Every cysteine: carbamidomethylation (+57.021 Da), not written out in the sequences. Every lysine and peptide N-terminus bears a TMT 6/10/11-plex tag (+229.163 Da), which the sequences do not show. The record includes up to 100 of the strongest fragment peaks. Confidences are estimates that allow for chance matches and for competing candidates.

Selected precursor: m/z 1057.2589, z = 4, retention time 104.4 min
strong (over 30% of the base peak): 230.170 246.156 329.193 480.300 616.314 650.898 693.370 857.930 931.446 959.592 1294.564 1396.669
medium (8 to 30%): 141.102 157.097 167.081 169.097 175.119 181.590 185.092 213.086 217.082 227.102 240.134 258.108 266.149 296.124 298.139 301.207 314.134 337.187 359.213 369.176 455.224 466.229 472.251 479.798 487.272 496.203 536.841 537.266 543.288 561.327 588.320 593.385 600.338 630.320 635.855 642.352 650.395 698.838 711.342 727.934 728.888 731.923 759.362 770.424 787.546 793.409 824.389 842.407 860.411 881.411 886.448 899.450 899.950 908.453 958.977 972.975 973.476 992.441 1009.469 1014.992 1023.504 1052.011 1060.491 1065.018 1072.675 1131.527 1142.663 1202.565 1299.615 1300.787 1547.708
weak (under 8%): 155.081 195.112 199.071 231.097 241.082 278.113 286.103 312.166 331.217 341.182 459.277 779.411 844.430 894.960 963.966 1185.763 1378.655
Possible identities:
1. EQEPEKADAEETETTQEPSELPPAAEATESAPEAR | 0.99
Modifications: only the fixed ones; Chemical formula: C171[13C]8H283N43[15N]2O72; Calculated mass: 4225.0076 Da; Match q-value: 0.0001; Source protein: A kinase-anchoring proteins AKAP-5 and AKAP-12 calmodulin (CaM)-binding domain-containing protein (AKAP12, A0A8D1NWA3); Location: 314-348; Neutral mass: 4225.006 Da; Stretches of unproven order: P4-E5, T15-L21, P32-E33
Ions assigned:
y_1 175.12
y_2 246.16
y_4 472.25
y_5 543.29
y_6 630.32
y_7 759.36
y_8 860.41
y_9 931.45
y_9(2+) 466.23
y_10 1060.49
y_11 1131.53
y_12 1202.57
y_13 1299.62
y_14 1396.67
y_14(2+) 698.84
b_1 359.21
b_2 487.27
b_3 616.31
b_5 842.41
b_6(2+) 600.34
b_7(2+) 635.86
b_8(2+) 693.37
b_9(2+) 728.89
b_10(2+) 793.41
b_11(2+) 857.93
b_12(2+) 908.45
b_13(2+) 972.98
b_14(2+) 1023.50
y_4-17 455.22
y_14-18 1378.66
b_12-18(2+) 899.45
b_13-18(2+) 963.97
b_14-17(2+) 1014.99
b_15-18(2+) 1065.02
a_1 331.22
a_2 459.28
a_3 588.32
int. PA-28 141.10
int. PS-28 157.10
int. PS-18 167.08
int. PA 169.10
int. PS 185.09
int. PP 195.11
int. SE-18 199.07
int. ET-18 213.09
int. SE 217.08
int. EP 227.10
int. ET 231.10
int. PAA 240.13
int. QE 258.11
int. PPA 266.15
int. EPS-18 296.12
int. APE 298.14
int. EPS 314.13
int. PPAA 337.19
int. PAAE 369.18
int. PPAAEA 537.27
int. PEKAD 770.42
tag ion 230.17
b_12-18(2+) M+1 899.95
b_13(2+) M+1 973.48

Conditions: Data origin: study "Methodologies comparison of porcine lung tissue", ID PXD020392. organism=Sus scrofa domesticus. Conditions of this sample: material: lung tissue; tmt mix: control and hydrogen sulfide inhalation lung samples; fraction: fraction 4. The digest was prepared with trypsin. Acquired on Orbitrap Fusion Lumos with HCD.